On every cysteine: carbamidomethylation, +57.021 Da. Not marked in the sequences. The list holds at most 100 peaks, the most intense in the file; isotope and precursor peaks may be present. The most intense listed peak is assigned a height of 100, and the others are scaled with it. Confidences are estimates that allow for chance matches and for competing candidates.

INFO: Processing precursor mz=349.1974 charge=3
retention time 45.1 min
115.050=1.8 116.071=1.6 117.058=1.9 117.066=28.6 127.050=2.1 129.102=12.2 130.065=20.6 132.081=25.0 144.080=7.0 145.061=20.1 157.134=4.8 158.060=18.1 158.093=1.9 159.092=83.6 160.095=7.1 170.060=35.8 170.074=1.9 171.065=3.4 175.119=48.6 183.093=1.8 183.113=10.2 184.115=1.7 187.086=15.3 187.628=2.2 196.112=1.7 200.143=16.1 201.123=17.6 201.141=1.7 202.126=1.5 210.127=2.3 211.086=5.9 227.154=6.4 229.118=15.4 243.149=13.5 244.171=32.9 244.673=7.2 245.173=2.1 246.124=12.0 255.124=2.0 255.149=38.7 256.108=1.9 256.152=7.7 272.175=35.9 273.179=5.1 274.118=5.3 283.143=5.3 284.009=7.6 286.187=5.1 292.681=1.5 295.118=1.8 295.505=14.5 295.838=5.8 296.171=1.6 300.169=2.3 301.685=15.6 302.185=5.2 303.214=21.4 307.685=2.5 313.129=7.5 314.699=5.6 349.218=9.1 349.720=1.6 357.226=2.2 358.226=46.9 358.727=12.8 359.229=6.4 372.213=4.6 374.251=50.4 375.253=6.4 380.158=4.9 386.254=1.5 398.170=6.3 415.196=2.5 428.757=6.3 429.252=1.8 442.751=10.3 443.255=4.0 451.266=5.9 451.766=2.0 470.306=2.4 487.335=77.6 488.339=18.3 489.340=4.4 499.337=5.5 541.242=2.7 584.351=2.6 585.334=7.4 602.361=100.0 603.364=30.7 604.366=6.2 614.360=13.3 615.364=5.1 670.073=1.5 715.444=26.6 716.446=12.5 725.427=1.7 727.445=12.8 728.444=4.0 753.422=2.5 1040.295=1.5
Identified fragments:
117.066 → a2
127.050 → b2-H2O
145.061 → b2
158.093 → y1-NH3
159.092 → imm(W)
160.095 → imm(W) iso1
175.119 → y1
187.628 → y3++
201.123 → internal-LD-CO
202.126 → internal-LD-CO iso1
229.118 → internal-LD
244.171 → y4++
244.673 → y4++ iso1
245.173 → y4++ iso2
246.124 → internal-SW-CO
256.108 → internal-SW-H2O
272.175 → internal-WL-CO
273.179 → internal-WL-CO iso1
274.118 → internal-SW
286.187 → y2-NH3
292.681 → y5-H2O++
300.169 → internal-WL
301.685 → y5++
302.185 → y5++ iso1
303.214 → y2
313.129 → b3-H2O
357.226 → y3-NH3
358.226 → y6++
358.727 → y6++ iso1
359.229 → y6++ iso2
374.251 → y3
375.253 → y3 iso1
415.196 → internal-WLD
442.751 → y7-NH3++
443.255 → y7-NH3++ iso1
451.266 → y7++
451.766 → y7++ iso1
470.306 → y4-NH3
487.335 → y4
488.339 → y4 iso1
489.340 → y4 iso2
541.242 → b5-H2O
584.351 → y5-H2O
585.334 → y5-NH3
602.361 → y5
603.364 → y5 iso1
604.366 → y5 iso2
715.444 → y6
716.446 → y6 iso1
Putative peptide: GSWLDLAKR
Match confidence: 99%
Elemental formula: C47H76N14O13; Calculated mass: 1044.5716 Da; Error: -1.2 ppm

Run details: Organism of origin: Homo sapiens. The spectra were recorded with HCD fragmentation.